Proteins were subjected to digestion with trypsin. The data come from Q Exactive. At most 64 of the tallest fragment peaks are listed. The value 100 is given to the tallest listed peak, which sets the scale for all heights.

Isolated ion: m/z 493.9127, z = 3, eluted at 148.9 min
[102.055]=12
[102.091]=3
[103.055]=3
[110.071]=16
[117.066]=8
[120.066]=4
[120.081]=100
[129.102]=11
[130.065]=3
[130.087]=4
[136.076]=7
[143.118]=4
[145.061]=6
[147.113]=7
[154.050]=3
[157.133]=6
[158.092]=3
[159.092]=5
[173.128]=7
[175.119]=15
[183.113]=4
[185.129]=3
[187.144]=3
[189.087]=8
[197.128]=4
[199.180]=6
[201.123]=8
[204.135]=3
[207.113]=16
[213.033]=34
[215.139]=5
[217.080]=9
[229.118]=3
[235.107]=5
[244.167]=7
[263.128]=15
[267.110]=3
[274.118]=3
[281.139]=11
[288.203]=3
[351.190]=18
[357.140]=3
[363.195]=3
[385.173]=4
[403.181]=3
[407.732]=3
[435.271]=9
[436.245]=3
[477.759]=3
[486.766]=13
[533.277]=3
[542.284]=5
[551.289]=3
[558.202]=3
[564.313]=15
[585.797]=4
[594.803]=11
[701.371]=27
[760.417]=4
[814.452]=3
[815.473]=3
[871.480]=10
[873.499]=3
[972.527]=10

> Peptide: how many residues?
It has 13 residues.

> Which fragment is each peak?
175.119 y1
288.203 y2
435.271 y3
564.313 y4
701.371 y5
351.190 y5++
814.452 y6
407.732 y6++
871.480 y7
436.245 y7++
972.527 y8
486.766 y8++
551.289 y9++
594.803 y10++
145.061 b2
158.092 y1-NH3
477.759 y8-H2O++
542.284 y9-H2O++
585.797 y10-H2O++
274.118 b3-H2O
117.066 a2
189.087 int(SE-CO)
207.113 int(SF-CO)
217.080 int(SE)
235.107 int(SF)
267.110 int(HE)
102.055 immonium E
110.071 immonium H
120.081 immonium F

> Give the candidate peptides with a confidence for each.
GSFSETGIHEFLR [0.99]